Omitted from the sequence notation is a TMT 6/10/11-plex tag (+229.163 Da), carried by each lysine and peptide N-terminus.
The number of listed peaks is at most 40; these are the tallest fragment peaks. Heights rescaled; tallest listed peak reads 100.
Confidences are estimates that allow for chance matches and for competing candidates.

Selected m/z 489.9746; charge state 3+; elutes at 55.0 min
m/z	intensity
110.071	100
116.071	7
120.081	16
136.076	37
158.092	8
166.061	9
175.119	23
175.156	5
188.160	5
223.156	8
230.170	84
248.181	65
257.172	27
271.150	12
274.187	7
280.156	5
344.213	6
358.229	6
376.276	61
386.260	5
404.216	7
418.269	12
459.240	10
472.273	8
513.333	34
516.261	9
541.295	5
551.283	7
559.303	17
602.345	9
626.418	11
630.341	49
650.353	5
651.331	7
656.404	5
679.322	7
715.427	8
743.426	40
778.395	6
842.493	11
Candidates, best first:
1. QNSALVIHK, 0.99
PTMs: only the fixed ones | Monoisotopic mass: 1466.8975 Da | Explained intensity: 61% | Cleavages seen: 8 of 8 | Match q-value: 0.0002 | Neutral mass: 1466.902 Da | Order not shown by the fragments: none
Fragment assignments: immonium H = 110.07, intact tag = 230.17, y2 2+ = 257.17, b1 = 358.23, y1 = 376.28, b2 = 472.27, y2 = 513.33, b3-H2O = 541.30, b3 = 559.30, a4 = 602.35, y3 = 626.42, b4 = 630.34, a5 = 715.43, b5 = 743.43, b6 = 842.49

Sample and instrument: Sample: Homo sapiens. The sample: strain: HUDEP2; material: cells; mixed conditions: wild type and HBB knockout. Protein cleavage by trypsin. Fragment spectra were generated by HCD and measured on LTQ Orbitrap.